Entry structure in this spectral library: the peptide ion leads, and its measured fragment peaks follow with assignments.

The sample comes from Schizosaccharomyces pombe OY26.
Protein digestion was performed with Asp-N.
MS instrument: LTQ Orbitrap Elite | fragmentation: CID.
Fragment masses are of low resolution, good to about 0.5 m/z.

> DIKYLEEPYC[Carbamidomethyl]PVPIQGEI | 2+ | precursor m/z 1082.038
428.42 34, 516.30 39, 520.49 36, 525.35 62, 534.42 39
615.27 33 [b5-H2O], 617.35 57, 633.35 44 [b5], 645.39 47, 646.28 43
656.41 510 [y6], 657.40 164 [y6 13C], 663.37 281, 664.29 67, 721.42 29
744.38 42 [b6-H2O], 762.60 100 [b6], 763.44 28 [b6 13C], 786.48 36, 852.51 191 [y8]
853.50 100 [y8 13C], 873.46 107 [b7-H2O], 874.49 60, 891.50 471 [b7], 892.48 217 [b7 13C]
893.59 48, 923.41 58, 924.30 28, 952.30 38, 955.17 48
968.92 34, 1012.54 272 [y9], 1013.53 146 [y9 13C], 1014.79 34, 1016.37 33
1016.97 52, 1088.73 42, 1141.60 56, 1151.65 182 [b9], 1152.63 131 [b9 13C]
1153.77 37, 1182.41 32, 1272.67 1000 [y11], 1273.68 795 [y11 13C], 1274.65 224
1275.99 42, 1279.68 30, 1280.83 31, 1311.67 220 [b10], 1312.74 162 [b10 13C]
1401.68 169 [y12], 1402.73 125 [y12 13C], 1403.97 48, 1507.78 406 [b12], 1508.75 453 [b12 13C]
1509.82 145, 1530.74 67 [y13], 1531.75 37 [y13 13C], 1643.89 37 [y14], 1717.91 34 [b14]
1718.99 70, 1807.13 34, 1807.91 41, 1809.15 31
Confidence: 99%